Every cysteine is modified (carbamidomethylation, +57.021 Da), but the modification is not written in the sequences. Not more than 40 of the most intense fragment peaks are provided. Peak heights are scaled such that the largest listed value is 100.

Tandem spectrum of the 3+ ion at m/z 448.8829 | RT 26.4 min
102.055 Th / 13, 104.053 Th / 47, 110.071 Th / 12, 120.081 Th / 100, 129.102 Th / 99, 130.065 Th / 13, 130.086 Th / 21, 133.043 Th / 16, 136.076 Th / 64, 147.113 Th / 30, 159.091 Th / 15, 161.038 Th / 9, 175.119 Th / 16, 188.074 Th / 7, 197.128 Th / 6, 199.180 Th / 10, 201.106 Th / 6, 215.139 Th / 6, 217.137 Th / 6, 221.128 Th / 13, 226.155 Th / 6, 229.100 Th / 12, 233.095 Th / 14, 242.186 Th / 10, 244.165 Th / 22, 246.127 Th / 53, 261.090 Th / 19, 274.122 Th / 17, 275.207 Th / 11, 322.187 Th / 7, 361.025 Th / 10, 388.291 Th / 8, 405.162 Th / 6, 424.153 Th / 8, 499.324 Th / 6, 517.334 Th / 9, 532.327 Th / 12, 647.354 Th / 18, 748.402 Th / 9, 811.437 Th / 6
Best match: CIMEYMELKK - almost certain, 99%
Theoretical neutral mass: 1343.6288 Da | Precursor error: -1.4 ppm | Bonds covered: 7 of 9 | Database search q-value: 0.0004 | From protein: Uncharacterized protein (PF3D7_1327400, A0A5K1K8S4) | Protein positions: 74-83 | Precursor neutral mass: 1343.627 Da | Residues whose order the peaks leave open: C1-I2, Y5-M6
Peak annotations: y1 147.113, y2 275.207, y3 388.291, y4 517.334, y6 811.437, b2 274.122, b3 405.162, y1-H2O 129.102, y1-NH3 130.086, y4-H2O 499.324, a1 133.043, a2 246.127, int MEY 424.153, Imm-E 102.055, Imm-M 104.053, Imm-Y 136.076

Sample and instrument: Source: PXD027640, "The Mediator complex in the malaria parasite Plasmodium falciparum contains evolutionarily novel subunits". Sample organism: Plasmodium falciparum 3D7. Sample details: strain: 3D7; genotype: PfMed31 HA-tagged; treatment: bait: PfMed31-HA. The protease here was trypsin. Measured on Q Exactive.